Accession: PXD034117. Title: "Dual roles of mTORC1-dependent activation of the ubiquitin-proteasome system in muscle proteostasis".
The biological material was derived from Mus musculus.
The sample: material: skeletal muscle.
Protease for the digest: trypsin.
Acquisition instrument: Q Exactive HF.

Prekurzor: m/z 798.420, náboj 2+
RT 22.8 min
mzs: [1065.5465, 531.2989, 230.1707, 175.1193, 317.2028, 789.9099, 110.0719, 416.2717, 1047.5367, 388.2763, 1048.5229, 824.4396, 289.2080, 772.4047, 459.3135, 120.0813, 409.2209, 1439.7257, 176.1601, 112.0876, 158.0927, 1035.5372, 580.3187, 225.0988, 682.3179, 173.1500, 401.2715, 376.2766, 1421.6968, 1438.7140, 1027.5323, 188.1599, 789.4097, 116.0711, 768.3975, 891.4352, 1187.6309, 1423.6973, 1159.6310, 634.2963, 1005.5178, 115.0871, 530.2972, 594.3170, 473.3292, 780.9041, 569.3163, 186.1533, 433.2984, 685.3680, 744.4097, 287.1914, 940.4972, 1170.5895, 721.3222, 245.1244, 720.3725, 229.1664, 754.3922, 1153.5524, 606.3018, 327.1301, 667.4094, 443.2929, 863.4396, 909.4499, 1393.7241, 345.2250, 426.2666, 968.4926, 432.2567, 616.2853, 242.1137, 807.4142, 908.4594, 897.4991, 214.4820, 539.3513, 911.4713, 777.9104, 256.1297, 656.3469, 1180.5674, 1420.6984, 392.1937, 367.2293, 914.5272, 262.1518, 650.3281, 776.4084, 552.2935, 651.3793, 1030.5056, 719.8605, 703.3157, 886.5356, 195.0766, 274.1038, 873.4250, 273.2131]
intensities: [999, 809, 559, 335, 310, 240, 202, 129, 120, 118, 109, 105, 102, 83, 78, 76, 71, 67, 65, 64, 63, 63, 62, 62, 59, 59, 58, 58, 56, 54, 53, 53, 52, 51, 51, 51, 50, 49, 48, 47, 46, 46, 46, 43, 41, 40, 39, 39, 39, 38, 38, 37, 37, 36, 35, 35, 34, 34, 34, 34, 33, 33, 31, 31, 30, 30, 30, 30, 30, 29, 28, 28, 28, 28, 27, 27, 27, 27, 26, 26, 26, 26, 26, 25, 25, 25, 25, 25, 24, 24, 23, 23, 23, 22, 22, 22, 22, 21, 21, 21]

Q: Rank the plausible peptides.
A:
#1 [TMT6plex]-SVDPGSPASHSGLR (prob. 90%)

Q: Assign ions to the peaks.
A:
m/z 110.0719: H immonium
m/z 112.0876: R-NH3 immonium
m/z 158.0927: y1-NH3
m/z 175.1193: y1
m/z 225.0988: internal SH
m/z 230.1707: cleaved tag
m/z 242.1137: internal PGS
m/z 256.1297: internal SPA
m/z 289.2080: a1
m/z 317.2028: b1
m/z 345.2250: y3
m/z 388.2763: a2
m/z 416.2717: b2
m/z 432.2567: y4
m/z 531.2989: b3
m/z 552.2935: y5-NH3
m/z 569.3163: y5
m/z 656.3469: y6
m/z 685.3680: b5
m/z 744.4097: a6
m/z 754.3922: b6-H2O
m/z 772.4047: b6
m/z 789.4097: precursor-H2O++
m/z 789.9099: precursor-NH3++
m/z 807.4142: y8-NH3
m/z 824.4396: y8
m/z 911.4713: y9
m/z 940.4972: b8
m/z 968.4926: y10
m/z 1027.5323: b9
m/z 1047.5367: y11-H2O
m/z 1048.5229: y11-NH3
m/z 1065.5465: y11
m/z 1180.5674: y12